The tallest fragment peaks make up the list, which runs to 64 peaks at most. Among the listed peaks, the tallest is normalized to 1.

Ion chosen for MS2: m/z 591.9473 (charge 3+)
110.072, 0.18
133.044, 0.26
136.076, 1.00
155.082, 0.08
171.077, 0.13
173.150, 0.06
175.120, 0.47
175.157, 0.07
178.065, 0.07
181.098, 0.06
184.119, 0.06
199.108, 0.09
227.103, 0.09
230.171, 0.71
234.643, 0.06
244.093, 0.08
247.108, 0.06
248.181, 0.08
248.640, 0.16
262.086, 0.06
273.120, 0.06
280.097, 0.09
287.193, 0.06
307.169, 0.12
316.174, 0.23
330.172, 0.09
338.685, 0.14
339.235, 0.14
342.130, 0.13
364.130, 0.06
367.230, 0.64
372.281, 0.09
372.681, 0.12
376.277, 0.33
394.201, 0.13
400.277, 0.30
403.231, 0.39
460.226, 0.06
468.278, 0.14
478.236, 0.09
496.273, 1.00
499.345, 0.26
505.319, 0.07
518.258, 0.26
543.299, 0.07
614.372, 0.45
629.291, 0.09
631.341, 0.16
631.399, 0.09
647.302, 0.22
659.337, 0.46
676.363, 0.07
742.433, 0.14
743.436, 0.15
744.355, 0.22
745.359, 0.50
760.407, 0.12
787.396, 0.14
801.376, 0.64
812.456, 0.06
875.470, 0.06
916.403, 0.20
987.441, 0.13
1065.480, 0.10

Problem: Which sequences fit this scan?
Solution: (tmt)-HEYQAN(deam)GPEDLN(deam)R
Reliability: 99%

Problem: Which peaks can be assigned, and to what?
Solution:
110.07  imm. H
136.08  imm. Y
155.08  internal GP
175.12  y(1)+
184.12  b(1)++
199.11  internal PE-CO
227.10  internal PE
230.17  whole tag
244.09  internal AN(deam)G
248.64  b(2)++
273.12  y(2)-NH3+
330.17  b(3)++
339.24  a(1)+
342.13  internal PED
367.23  b(1)+
372.68  y(6)++
394.20  b(4)++
403.23  y(3)+
468.28  a(2)+
496.27  b(2)+
518.26  y(4)+
629.29  y(5)-H2O+
631.34  a(3)+
647.30  y(5)+
659.34  b(3)+
744.36  y(6)+
787.40  b(4)+
801.38  y(7)+
916.40  y(8)+
987.44  y(9)+

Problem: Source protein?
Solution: Destrin (Dstn, Q9R0P5), residues 133 to 145.

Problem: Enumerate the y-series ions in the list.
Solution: y1, y3, y4, y5, y6, y7, y8 and y9.